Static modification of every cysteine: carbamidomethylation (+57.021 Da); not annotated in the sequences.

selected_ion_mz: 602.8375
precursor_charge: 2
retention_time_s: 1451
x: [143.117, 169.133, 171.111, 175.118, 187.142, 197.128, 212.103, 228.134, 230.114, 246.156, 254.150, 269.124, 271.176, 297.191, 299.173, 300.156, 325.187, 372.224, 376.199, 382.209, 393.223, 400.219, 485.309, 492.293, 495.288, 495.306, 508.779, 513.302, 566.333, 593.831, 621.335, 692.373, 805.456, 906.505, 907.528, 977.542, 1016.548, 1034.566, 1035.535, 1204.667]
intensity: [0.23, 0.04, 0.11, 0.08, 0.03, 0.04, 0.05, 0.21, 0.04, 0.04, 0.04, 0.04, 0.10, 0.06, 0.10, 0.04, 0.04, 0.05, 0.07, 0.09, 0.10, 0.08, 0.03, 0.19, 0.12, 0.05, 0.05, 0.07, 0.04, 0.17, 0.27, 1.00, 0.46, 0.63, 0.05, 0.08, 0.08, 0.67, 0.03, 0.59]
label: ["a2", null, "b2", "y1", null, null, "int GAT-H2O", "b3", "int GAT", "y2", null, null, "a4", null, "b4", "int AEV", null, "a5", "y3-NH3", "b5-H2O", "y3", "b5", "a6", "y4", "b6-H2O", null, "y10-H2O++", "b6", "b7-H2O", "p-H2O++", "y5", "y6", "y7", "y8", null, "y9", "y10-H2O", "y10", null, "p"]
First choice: GIGATIAEVFAR
Posterior probability: 99%
Modifications: none | Cleavages seen: 10 of 11

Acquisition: The study checks expression of a recombinant fusion protein (MPB70 C-terminal region with the SARS-CoV-2 spike receptor-binding domain) in Mycobacterium bovis BCG. Culture filtrate and cell lysate of parental BCG and recombinant BCG 70C-RBD were separated by SDS-PAGE, and bands near 40 and 60 kDa were analysed by LC-MS/MS. Sample conditions: organism: Mycobacterium bovis BCG; medium: Sauton medium; extract: SDS-PAGE gel band, in-gel trypsin digest. enzyme=trypsin. Measurements were performed with TripleTOF 5600 as the instrument.